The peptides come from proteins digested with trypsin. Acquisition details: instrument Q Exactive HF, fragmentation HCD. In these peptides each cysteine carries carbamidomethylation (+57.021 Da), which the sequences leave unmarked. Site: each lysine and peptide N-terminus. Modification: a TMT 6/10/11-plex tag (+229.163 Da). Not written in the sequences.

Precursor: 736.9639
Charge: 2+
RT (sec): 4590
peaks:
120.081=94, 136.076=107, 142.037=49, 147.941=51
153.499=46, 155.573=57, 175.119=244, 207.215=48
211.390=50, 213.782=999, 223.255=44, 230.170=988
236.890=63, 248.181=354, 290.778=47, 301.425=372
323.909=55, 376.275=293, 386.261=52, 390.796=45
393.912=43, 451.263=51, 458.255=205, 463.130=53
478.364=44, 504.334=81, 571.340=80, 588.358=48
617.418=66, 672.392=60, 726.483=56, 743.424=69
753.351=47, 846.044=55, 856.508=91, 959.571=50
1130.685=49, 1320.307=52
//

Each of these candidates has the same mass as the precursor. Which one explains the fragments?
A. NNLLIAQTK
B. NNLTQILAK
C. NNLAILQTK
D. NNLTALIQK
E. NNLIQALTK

Candidate D, NNLTALIQK. Ion matches (b and y): 3 for A, 4 for B, 3 for C, 8 for D and 3 for E.

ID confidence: confident, 99%
Fragment assignments: 230.170 [cleaved tag] | 376.275 [y1] | 458.255 [b2] | 504.334 [y2] | 571.340 [b3] | 617.418 [y3] | 672.392 [b4] | 743.424 [b5] | 856.508 [b6]